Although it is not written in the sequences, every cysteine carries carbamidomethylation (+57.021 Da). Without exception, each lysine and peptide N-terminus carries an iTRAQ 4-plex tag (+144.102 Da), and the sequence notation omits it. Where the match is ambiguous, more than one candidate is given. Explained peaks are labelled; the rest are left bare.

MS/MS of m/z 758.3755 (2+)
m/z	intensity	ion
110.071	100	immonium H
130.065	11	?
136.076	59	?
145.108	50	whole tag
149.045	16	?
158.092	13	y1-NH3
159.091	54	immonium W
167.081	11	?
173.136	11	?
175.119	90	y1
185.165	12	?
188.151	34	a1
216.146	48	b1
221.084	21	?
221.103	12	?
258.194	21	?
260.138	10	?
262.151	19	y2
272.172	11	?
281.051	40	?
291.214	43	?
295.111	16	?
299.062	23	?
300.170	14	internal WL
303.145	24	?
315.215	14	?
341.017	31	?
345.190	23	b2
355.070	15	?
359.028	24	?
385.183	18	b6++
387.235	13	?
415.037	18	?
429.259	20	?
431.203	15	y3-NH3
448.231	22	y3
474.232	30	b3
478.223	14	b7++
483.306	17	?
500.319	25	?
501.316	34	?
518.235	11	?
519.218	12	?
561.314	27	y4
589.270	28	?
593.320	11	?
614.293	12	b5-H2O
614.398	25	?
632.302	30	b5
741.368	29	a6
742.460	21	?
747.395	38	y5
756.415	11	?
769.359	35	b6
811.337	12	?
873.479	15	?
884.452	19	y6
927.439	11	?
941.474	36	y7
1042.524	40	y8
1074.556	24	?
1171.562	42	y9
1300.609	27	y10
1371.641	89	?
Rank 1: AEETGHWLWSR
Est. probability: 99%
Mods: only the fixed ones | Formula: C66[13C]3H98N19[15N]O19 | Monoisotopic mass: 1514.7388 Da | Precursor mass error: -1.6 ppm | Share of listed intensity explained: 52% | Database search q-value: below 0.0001 | Measured neutral mass: 1514.736 Da | Order taken from the database: none

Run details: Organism of origin: Mus musculus. Conditions of this sample: material: sperm; itraq mix: Cmtm4 knockout and wild type. Enzyme used for proteolysis: trypsin. Spectra were acquired on Q Exactive.